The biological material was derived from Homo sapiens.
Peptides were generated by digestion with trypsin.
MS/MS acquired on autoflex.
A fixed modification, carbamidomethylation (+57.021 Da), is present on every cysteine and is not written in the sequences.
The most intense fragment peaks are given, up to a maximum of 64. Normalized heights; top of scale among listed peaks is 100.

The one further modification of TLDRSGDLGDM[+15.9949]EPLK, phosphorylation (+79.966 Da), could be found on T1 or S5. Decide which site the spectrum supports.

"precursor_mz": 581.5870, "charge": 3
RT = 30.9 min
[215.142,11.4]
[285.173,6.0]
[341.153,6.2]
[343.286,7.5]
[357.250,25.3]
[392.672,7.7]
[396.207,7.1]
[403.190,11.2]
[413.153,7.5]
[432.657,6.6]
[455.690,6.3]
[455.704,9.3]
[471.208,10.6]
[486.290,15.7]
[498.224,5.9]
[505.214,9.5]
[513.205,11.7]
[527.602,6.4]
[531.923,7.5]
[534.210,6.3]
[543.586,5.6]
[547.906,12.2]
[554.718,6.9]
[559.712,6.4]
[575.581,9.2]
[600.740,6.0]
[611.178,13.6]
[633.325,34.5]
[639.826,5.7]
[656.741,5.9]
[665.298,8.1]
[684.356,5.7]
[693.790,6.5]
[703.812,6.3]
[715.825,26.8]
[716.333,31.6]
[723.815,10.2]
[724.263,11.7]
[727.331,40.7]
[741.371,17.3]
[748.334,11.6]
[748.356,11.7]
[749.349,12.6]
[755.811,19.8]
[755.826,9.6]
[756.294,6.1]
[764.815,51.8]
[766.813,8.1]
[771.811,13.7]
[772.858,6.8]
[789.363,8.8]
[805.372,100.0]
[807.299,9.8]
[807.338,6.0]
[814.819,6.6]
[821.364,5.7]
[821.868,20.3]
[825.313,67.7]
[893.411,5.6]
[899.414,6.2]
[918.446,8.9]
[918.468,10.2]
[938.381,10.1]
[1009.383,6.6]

Site: S5. Peptide: TLDRS[+79.9663]GDLGDM[+15.9949]EPLK. The evidence from b2 at 215.142, y13++ at 764.815 and y14++ at 821.364 fits S5 and not T1.

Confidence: 99%
Fragment matches:
805.372	y7
825.313	b7
764.815	y13++
727.331	b7-H3PO4
633.325	y5
716.333	y13-H3PO4++ 13C
715.825	y13-H3PO4++
357.250	y3
755.811	y13-H2O++
741.371	y7-CH4SO
486.290	y4
547.906	y14+++
748.356	y6
215.142	b2
403.190	y7++
918.468	y8
938.381	b8
807.299	b7-H2O
575.581	precursor-H2O+++
789.363	y14-CH4SO++
413.153	b7++
756.294	y13-NH3++
684.356	y6-CH4SO
821.364	y14++